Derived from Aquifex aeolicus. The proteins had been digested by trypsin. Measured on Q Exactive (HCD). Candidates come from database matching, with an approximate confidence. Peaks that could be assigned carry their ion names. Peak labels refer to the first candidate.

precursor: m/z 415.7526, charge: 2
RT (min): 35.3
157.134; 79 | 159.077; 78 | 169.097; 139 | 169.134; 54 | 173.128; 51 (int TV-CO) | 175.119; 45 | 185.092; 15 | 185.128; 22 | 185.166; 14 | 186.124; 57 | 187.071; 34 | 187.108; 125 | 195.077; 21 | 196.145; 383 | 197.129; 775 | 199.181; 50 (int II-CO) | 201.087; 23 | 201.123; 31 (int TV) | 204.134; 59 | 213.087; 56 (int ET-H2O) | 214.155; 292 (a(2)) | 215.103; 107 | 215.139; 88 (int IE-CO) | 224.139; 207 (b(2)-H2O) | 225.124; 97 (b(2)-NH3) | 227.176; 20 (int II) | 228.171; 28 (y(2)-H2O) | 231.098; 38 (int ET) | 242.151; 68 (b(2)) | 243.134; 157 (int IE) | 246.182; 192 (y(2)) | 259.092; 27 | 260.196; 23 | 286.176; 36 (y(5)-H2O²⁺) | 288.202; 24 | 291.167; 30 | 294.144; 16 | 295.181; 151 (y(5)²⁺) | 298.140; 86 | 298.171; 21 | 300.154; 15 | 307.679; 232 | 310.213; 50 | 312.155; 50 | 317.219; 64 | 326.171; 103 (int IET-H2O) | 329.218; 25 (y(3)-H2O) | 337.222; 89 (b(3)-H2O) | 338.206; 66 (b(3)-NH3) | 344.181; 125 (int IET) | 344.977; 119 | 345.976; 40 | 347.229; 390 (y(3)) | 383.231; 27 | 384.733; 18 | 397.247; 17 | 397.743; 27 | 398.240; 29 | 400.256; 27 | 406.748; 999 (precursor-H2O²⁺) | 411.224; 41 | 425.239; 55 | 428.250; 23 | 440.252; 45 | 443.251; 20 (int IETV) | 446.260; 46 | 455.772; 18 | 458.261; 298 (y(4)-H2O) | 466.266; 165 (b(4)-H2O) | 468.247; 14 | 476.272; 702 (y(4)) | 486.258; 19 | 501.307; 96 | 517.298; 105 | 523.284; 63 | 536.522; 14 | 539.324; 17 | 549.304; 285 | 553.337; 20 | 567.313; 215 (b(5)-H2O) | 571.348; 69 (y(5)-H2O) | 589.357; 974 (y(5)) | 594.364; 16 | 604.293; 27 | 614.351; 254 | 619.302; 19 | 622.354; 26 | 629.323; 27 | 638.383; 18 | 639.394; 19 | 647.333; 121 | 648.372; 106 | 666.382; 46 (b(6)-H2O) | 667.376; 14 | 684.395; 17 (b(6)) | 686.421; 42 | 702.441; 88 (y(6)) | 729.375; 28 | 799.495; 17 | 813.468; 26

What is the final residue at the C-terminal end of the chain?
K = lysine.

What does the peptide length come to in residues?
7 amino acid residues.

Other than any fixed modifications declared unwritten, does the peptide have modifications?
None to report.

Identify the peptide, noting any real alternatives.
QIIETVK (confidence 0.99)
Apparently also in the isolation window: VDPAELGK (2+), giving 204.13 y(2); 215.10 b(2); 312.16 b(3); 317.22 y(3); 446.26 y(4); 517.30 y(5); 614.35 y(6); 729.38 y(7)